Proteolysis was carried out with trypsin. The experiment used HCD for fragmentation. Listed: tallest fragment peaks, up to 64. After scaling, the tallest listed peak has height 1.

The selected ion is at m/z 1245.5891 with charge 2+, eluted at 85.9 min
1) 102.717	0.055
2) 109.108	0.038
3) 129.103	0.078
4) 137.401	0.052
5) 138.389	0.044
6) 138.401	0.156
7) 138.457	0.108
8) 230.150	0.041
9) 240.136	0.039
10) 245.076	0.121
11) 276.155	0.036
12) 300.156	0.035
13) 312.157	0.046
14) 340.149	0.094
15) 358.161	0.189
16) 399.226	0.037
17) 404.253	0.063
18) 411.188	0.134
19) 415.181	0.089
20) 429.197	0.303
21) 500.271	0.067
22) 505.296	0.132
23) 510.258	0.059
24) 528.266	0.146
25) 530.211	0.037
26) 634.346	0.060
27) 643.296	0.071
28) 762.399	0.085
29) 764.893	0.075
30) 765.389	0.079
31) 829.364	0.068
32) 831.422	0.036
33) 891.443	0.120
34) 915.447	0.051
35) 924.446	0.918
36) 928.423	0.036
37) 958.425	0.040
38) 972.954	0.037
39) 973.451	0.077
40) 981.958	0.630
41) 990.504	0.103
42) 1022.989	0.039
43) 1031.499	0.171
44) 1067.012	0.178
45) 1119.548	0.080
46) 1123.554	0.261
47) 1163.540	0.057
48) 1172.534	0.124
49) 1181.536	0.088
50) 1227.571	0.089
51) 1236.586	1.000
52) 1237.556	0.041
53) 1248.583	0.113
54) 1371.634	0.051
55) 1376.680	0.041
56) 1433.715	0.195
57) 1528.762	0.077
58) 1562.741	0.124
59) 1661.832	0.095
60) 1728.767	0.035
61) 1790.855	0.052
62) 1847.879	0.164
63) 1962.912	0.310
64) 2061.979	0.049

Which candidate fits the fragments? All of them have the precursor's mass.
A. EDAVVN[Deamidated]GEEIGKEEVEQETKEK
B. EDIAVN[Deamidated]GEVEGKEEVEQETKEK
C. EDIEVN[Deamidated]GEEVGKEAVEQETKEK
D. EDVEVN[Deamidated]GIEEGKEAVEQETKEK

B - EDIAVN[Deamidated]GEVEGKEEVEQETKEK. b and y ions matched in the spectrum: 17 for A, 33 for B, 13 for C and 11 for D.

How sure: 0.99
Peak labels:
1236.586 → precursor-H2O++
924.446 → y16++
981.958 → y17++
1962.912 → y17
429.197 → b4
1123.554 → y20++
1433.715 → y12
358.161 → b3
1067.012 → y19++
1031.499 → y18++
1847.879 → y16
528.266 → b5
411.188 → b4-H2O
505.296 → y4
1562.741 → y13
1172.534 → b21++
245.076 → b2
891.443 → y7
1248.583 → y10
990.504 → y8
1661.832 → y14
340.149 → b3-H2O
415.181 → int. GEVE
762.399 → y6
1119.548 → y9
129.103 → y1-H2O
973.451 → y17-NH3++
643.296 → b6
829.364 → b8
500.271 → a5
404.253 → y3
634.346 → y5
510.258 → b5-H2O
1163.540 → b21-H2O++
1790.855 → y15
915.447 → y16-H2O++
1371.634 → b13
2061.979 → y18
230.150 → int. TK
1376.680 → y11
1022.989 → y18-NH3++
972.954 → y17-H2O++
399.226 → int. DIAV
928.423 → b9
276.155 → y2
831.422 → y14++
300.156 → int. DIA
1728.767 → b16